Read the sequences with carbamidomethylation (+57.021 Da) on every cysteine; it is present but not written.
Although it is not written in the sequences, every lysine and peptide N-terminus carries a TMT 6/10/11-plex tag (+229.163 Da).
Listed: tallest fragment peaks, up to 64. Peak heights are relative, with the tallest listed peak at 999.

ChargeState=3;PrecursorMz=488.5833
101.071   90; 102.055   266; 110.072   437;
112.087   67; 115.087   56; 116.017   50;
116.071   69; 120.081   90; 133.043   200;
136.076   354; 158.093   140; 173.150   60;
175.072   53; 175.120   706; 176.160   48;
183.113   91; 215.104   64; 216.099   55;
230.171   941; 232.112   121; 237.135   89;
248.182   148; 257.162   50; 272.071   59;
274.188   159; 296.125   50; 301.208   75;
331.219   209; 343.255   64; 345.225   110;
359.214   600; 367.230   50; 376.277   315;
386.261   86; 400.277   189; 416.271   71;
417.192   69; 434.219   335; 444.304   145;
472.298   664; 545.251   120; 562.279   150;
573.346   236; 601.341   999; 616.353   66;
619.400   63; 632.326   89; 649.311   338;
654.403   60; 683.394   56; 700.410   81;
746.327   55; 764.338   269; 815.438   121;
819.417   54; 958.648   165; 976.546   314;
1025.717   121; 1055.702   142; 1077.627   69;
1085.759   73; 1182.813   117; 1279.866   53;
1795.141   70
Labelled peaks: b3 at 601.341, tag ion at 230.171, y1 at 175.120, b2 at 472.298, b1 at 359.214, y5 at 649.311, y3 at 434.219, y6 at 764.338, immonium E at 102.055, a3 at 573.346, a1 at 331.219, immonium C(cam) at 133.043, y2 at 274.188, y4 at 562.279, a2 at 444.304, y1-17 at 158.093, b5 at 815.438, y4-17 at 545.251, immonium Q at 101.071, b4 at 700.410, y3-17 at 417.192, immonium R-17 at 112.087, int. VD at 215.104, y6-18 at 746.327, int. SQ at 216.099, y2-17 at 257.162
Interpretation: ELEVDSQCVR
Conf.: 99%
Chemical formula: C57[13C]4H103N16[15N]O22S
Theoretical neutral mass: 1462.7289 Da
Cleavages seen: 9 of 9
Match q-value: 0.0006
Protein: Lysine-specific demethylase 9 (RSBN1, Q5VWQ0)
Position in protein: 729-738

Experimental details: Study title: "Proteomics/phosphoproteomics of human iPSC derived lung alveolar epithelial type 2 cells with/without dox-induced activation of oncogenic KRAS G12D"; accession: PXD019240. The sample was sourced from Homo sapiens. The sample: strain: iPSC line with NKX2-1 GFP and SFTPC tdTomato reporters; material: iPSC-derived alveolar epithelial type 2 cells; genotype: doxycycline-inducible KRAS G12D in AAVS1; extract: whole proteome; tmt mix: doxycycline vs vehicle. Proteins were cut into peptides with trypsin. Mass spectrometer: Q Exactive HF-X. The peak lists were processed by MaxQuant, which moves fragments of known charge to their 1+ m/z.